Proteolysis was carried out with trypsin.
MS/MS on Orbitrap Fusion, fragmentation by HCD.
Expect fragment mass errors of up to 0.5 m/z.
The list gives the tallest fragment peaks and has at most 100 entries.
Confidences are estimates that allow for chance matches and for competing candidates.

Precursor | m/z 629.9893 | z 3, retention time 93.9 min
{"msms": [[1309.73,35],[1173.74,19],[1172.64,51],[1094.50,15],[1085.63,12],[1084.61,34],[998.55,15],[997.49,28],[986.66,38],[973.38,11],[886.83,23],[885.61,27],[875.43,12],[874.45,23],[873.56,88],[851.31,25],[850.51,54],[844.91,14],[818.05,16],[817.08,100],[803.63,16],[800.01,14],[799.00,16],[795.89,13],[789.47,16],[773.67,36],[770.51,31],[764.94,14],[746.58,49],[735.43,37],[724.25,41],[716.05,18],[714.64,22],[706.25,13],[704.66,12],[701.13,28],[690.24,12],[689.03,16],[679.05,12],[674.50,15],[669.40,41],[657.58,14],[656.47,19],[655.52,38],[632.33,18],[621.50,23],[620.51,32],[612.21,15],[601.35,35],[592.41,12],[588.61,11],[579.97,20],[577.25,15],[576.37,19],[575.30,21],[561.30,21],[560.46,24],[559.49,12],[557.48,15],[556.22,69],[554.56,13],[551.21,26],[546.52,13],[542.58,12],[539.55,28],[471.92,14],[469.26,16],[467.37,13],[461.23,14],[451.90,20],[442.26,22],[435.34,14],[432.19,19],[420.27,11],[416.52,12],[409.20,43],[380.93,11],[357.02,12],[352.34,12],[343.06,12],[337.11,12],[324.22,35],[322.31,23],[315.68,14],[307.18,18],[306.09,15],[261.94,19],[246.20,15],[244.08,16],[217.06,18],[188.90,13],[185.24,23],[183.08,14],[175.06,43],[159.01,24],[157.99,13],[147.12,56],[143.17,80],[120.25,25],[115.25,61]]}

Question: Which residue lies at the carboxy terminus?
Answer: Arginine, symbol R.

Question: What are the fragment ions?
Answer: 175.06 = y1; 322.31 = y2; 409.20 = y3; 556.22 = y4; 669.40 = y5; 770.51 = y6; 885.61 = y7; 986.66 = y8; 1172.64 = y9; 1309.73 = y10; 655.52 = y10++; 724.25 = y11++; 773.67 = y12++; 817.08 = y13++; 873.56 = y14++; 143.17 = b1; 442.26 = b4; 451.90 = b7++; 601.35 = b10-H2O++; 115.25 = a1; 120.25 = F immonium; 159.01 = W immonium; 1173.74 = y9 13C

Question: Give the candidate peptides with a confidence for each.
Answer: (carb)-VLSVHHWTDTLFSFR
ID confidence: high
Close rivals: none found

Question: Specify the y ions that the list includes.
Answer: y1, y2, y3, y4, y5, y6, y7, y8, y9, y10, y11, y12, y13 and y14.

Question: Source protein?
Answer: Ferredoxin--NADP reductase (BK022_03885, A0A1S1P9M5), residues 9 to 23 (shared; other genes: 1).

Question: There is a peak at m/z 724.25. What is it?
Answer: The signal at m/z 724.25 corresponds to y11++, namely the last 11 residues (HHWTDTLFSFR), charge 2+.

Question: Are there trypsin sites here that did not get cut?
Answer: Count: 0.